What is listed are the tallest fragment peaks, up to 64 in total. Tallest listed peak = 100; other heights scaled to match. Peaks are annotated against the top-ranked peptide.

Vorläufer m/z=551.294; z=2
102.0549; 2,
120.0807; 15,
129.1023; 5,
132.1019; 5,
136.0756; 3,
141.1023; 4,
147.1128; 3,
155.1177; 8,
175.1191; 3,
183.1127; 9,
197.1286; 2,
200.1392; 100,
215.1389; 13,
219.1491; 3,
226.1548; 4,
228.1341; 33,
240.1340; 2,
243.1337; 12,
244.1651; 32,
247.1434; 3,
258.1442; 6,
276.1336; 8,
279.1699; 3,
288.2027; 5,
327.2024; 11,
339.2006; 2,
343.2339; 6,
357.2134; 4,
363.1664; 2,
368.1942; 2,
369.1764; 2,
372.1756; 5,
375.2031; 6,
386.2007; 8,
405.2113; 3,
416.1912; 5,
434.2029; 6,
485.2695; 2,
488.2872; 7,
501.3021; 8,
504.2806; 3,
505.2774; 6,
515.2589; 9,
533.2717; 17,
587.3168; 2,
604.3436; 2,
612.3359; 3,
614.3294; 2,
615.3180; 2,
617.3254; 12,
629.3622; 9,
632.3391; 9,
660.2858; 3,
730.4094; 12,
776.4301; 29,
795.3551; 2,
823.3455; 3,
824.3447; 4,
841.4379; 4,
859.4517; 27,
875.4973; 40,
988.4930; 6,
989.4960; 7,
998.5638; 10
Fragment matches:
  175.1191 y1 +R
  288.2027 y2 +L
  488.2872 y4 +AE
  617.3254 y5 +E
  730.4094 y6 +L
  859.4517 y7 +E
  988.4930 y8 +E
  243.1337 b2 +IE
  372.1756 b3 +E
  841.4379 y7-H2O
  215.1389 a2
  102.0549 E immonium
  989.4960 y8 isotope
Best candidate: IEELEAELR
Reliability: low, 60%
Lower-ranked matches: IEELEEALR, low, 40%
The evidence is split between these peptides.
Likely also present: NIVFQSAVPK, 2+, precursor 551.82. Ions: y1 147.1128, b2 228.1341, y2 244.1651, b3 327.2024, y3 343.2339, y5 501.3021, y6 629.3622, y7 776.4301, y8 875.4973

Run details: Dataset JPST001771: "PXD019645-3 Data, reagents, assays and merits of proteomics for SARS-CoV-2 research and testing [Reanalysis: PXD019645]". The sample: material: cells. Protease used: trypsin. MS used: Orbitrap Fusion Lumos.